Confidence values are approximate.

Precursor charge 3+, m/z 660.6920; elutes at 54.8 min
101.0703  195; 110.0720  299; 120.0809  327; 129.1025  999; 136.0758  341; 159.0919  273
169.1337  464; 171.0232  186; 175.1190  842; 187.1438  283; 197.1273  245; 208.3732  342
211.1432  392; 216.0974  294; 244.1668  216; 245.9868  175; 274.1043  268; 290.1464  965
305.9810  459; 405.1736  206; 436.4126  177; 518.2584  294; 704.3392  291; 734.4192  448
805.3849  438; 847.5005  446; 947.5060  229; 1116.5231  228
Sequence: KKGFTTAILTNTWLDDR, near certain, 99%
Modifications: none
Theoretical neutral mass: 1979.0476 Da
Precursor error: +3.3 ppm
Backbone bonds with an ion: 9 of 16
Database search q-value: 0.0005
From protein: Bifunctional epoxide hydrolase 2 (EPHX2, P34913)
Protein positions: 114-130
Species: Homo sapiens
Order taken from the database: G3-A7, L9-N11
Fragment assignments: 175.1190 [y1+ +R], 290.1464 [y2+ +D], 405.1736 [y3+ +D], 518.2584 [y4+ +L], 704.3392 [y5+ +W], 805.3849 [y6+ +T], 129.1025 [b2++ +KK], 734.4192 [b7+], 847.5005 [b8+ +I], 216.0974 [TN internal], 120.0809 [Imm-F], 159.0919 [Imm-W]

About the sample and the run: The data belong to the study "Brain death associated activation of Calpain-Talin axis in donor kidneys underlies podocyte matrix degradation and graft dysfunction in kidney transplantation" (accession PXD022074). The specimen is from Homo sapiens. Conditions of this sample: run type: fraction series; material: kidney cortex biopsy, pooled; fraction: gel slice 12. Peptides were produced with trypsin as the protease. Tandem mass spectra were obtained on Q Exactive HF.